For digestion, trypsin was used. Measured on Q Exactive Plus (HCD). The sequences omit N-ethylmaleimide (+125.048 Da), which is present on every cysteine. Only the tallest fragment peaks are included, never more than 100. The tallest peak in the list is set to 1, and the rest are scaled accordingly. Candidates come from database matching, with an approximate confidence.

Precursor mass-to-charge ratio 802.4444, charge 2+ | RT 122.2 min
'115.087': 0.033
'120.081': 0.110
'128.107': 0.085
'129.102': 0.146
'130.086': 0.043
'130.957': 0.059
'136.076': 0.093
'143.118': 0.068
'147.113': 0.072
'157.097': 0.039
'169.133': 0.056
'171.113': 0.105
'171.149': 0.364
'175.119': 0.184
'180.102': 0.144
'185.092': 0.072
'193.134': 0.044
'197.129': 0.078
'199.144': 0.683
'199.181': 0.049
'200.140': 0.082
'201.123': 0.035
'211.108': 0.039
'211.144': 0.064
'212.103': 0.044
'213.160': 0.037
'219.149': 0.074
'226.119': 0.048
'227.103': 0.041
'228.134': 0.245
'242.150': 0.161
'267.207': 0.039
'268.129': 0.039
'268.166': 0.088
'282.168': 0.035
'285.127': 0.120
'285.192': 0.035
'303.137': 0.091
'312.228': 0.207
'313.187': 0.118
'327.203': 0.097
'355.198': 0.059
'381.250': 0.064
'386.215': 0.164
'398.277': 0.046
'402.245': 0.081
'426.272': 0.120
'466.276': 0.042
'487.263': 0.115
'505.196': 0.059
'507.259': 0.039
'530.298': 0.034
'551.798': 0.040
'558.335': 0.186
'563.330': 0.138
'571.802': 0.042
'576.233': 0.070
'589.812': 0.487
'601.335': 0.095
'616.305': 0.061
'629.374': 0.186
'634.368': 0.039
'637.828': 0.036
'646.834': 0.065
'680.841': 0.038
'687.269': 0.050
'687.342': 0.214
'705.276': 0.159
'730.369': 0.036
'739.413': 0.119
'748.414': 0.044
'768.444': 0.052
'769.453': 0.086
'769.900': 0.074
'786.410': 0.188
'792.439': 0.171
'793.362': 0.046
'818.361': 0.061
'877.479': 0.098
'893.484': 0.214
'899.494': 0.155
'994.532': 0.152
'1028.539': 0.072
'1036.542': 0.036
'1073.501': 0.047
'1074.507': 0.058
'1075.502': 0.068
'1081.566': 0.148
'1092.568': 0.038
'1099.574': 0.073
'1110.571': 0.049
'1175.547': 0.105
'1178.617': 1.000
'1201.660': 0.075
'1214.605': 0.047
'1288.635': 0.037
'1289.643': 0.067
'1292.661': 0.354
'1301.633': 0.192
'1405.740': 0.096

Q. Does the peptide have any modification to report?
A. Nope.

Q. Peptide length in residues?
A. 15 residues.

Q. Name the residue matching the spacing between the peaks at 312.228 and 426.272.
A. The spacing comes out at 114.044. That corresponds to asparagine (N), residue mass 114.043.

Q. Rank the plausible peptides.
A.
1) VVINPSTTYAGVQVR 0.99

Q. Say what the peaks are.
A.
y1: 175.119
y3: 402.245
y5: 558.335
y6: 629.374
y7: 792.439
y8: 893.484
y9: 994.532
y10: 1081.566
y11: 1178.617
y11²⁺: 589.812
y12: 1292.661
y12²⁺: 646.834
y13: 1405.740
b2: 199.144
b3: 312.228
b4: 426.272
y12-H2O²⁺: 637.828
b10-H2O: 1028.539
a2: 171.149
a4: 398.277
internal GV-CO: 129.102
internal GV: 157.097
internal PS: 185.092
internal IN-CO: 200.140
internal NP: 212.103
internal VI: 213.160
internal IN: 228.134
internal VIN: 327.203
imm(Y): 136.076

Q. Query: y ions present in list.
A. y1, y3, y5, y6, y7, y8, y9, y10, y11, y12 and y13.

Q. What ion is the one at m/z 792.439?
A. It is y7 at m/z 792.439: the last 7 residues (YAGVQVR), charge 1+.

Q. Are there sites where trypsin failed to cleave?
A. No, none.